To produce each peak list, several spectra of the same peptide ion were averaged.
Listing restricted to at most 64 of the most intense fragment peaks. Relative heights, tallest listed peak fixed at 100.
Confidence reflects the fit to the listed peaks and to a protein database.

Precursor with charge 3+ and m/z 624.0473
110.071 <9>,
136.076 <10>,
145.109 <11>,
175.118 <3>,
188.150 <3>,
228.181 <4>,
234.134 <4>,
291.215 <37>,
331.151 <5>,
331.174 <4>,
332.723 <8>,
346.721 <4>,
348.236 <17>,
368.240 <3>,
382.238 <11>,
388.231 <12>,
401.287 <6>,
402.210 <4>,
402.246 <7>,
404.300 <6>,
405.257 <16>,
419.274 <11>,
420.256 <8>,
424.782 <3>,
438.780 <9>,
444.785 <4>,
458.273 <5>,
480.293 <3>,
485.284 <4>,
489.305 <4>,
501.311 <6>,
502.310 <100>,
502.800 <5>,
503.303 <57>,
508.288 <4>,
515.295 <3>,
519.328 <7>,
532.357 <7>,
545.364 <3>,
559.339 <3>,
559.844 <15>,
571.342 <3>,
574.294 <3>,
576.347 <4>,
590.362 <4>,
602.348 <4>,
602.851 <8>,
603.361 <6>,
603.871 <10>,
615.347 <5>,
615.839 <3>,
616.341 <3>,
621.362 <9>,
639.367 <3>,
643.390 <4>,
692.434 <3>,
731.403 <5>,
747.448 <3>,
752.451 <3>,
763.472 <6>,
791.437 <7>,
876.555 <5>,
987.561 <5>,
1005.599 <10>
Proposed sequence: [+144.1021]-K[+144.1021]QFALEILHPNK[+144.1021] - near certain
Mods: an iTRAQ 4-plex tag on the N-terminus, an iTRAQ 4-plex tag on K1 and an iTRAQ 4-plex tag on K12; Chemical formula: C79[13C]9H144N21[15N]3O20; Explained intensity: 58%; Cleavages seen: 10 of 11; Residues the ladder does not order: K1-Q2
Peak identities:
110.071 <9> (Imm-H),
136.076 <10> (?),
145.109 <11> (cleaved tag),
175.118 <3> (?),
188.150 <3> (?),
228.181 <4> (?),
234.134 <4> (?),
291.215 <37> (y1),
331.151 <5> (?),
331.174 <4> (?),
332.723 <8> (?),
346.721 <4> (b3(2+)),
348.236 <17> (?),
368.240 <3> (?),
382.238 <11> (b4(2+)),
388.231 <12> (y2-17),
401.287 <6> (?),
402.210 <4> (?),
402.246 <7> (?),
404.300 <6> (?),
405.257 <16> (y2),
419.274 <11> (?),
420.256 <8> (?),
424.782 <3> (?),
438.780 <9> (b5(2+)),
444.785 <4> (?),
458.273 <5> (?),
480.293 <3> (?),
485.284 <4> (y3-17),
489.305 <4> (?),
501.311 <6> (?),
502.310 <100> (y3),
502.800 <5> (?),
503.303 <57> (b6(2+)),
508.288 <4> (?),
515.295 <3> (?),
519.328 <7> (?),
532.357 <7> (?),
545.364 <3> (b2),
559.339 <3> (?),
559.844 <15> (b7(2+)),
571.342 <3> (?),
574.294 <3> (?),
576.347 <4> (?),
590.362 <4> (?),
602.348 <4> (?),
602.851 <8> (?),
603.361 <6> (?),
603.871 <10> (?),
615.347 <5> (?),
615.839 <3> (?),
616.341 <3> (?),
621.362 <9> (y4-18),
639.367 <3> (y4),
643.390 <4> (?),
692.434 <3> (b3),
731.403 <5> (?),
747.448 <3> (?),
752.451 <3> (y5),
763.472 <6> (b4),
791.437 <7> (?),
876.555 <5> (b5),
987.561 <5> (?),
1005.599 <10> (b6)

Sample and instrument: The sample is from Plasmodium falciparum. Fragmentation type: HCD.